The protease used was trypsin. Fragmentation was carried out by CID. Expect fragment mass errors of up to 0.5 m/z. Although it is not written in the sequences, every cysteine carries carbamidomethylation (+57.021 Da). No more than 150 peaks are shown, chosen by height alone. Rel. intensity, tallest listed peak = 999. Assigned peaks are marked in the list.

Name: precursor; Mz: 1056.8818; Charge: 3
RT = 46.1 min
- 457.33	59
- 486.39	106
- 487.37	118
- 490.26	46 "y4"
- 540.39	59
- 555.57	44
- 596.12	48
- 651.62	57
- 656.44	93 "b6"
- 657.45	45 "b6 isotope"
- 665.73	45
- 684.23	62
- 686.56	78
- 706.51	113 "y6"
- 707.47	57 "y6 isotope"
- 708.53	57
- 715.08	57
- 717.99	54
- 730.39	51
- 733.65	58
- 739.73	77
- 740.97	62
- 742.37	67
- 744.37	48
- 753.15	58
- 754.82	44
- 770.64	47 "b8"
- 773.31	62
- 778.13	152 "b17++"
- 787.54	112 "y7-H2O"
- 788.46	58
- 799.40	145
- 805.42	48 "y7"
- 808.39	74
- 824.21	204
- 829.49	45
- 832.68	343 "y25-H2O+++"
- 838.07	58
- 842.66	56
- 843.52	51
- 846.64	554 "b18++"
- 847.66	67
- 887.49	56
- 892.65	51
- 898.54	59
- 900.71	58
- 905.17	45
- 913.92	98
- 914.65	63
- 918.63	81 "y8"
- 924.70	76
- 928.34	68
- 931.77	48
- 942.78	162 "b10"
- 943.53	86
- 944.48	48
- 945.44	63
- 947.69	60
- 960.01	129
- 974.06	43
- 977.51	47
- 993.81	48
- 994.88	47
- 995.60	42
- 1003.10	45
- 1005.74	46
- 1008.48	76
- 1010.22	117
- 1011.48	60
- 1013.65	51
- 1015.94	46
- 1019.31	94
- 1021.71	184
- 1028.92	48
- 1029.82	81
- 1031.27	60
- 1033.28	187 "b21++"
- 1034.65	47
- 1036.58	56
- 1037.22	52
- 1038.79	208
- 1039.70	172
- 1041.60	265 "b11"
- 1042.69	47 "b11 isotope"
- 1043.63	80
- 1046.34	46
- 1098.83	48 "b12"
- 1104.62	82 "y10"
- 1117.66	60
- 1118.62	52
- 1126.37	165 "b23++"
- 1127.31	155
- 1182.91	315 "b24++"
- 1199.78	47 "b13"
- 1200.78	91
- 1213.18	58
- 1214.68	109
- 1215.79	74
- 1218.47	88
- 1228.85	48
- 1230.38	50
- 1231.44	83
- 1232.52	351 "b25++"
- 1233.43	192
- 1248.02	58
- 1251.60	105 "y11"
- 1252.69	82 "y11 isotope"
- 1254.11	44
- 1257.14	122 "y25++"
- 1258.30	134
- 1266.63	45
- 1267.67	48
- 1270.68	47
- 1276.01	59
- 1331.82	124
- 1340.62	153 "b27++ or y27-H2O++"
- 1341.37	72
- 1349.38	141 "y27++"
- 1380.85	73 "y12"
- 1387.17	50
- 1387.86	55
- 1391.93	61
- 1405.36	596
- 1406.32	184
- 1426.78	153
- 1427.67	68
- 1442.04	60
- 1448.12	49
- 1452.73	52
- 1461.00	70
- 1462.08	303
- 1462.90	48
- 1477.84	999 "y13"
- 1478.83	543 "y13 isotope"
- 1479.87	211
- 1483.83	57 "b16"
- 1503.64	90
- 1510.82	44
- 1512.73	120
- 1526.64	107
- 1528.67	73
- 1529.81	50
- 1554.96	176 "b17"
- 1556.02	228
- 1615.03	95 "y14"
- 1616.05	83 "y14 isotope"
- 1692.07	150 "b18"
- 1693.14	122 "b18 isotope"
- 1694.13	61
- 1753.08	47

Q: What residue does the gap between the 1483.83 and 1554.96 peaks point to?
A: Between the peaks lies a gap of 71.13, matching alanine (A), for which the residue mass is 71.04.

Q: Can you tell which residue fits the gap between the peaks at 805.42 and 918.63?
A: With a residue mass of 113.08, leucine or isoleucine (L/I) matches the gap of 113.21.

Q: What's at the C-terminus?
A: Lysine, symbol K.

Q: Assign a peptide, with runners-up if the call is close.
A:
1. MRALAIGGTAVGTGINAHPEFGELVSEEITK [99%]

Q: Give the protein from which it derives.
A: Fumarate hydratase class II (fumC, P07343), residues 220 to 250.

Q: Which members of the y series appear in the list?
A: y4, y6, y7, y8, y10, y11, y12, y13, y14, y25 and y27.

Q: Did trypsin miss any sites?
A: Yes: after R2 (1 in all).

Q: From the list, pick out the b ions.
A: b6, b8, b10, b11, b12, b13, b16, b17, b18, b21, b23, b24 and b25.